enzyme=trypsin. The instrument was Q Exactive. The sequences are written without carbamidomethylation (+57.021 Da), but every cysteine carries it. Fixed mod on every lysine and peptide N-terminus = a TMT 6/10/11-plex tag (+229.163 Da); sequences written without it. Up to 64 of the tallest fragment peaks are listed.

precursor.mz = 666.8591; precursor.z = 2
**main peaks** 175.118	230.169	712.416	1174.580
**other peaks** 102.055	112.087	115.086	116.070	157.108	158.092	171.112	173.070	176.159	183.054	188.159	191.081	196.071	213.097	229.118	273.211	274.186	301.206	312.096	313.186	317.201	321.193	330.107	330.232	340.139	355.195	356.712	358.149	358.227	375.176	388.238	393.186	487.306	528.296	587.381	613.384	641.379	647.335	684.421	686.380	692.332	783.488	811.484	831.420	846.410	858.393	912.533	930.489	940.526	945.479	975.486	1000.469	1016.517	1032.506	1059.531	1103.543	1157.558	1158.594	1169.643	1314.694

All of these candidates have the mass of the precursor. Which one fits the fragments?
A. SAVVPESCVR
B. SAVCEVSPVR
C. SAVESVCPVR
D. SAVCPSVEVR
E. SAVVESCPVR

Choice D (SAVCPSVEVR). Matches among the b and y ions: 10 for A, 12 for B, 10 for C, 14 for D and 10 for E.

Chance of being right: 0.99
Peak identities:
ion	m/z
y1	175.118
cleaved tag	230.169
b9	1158.594
y2	274.186
y1-NH3	158.092
b4	647.335
b3	487.306
Imm-R-NH3	112.087
b8	1059.531
b2	388.238
b1	317.201
Imm-E	102.055
b6	831.420
y9	1016.517
y7	846.410
y1-H2O	157.108
y6	686.380
b7	930.489
y8	945.479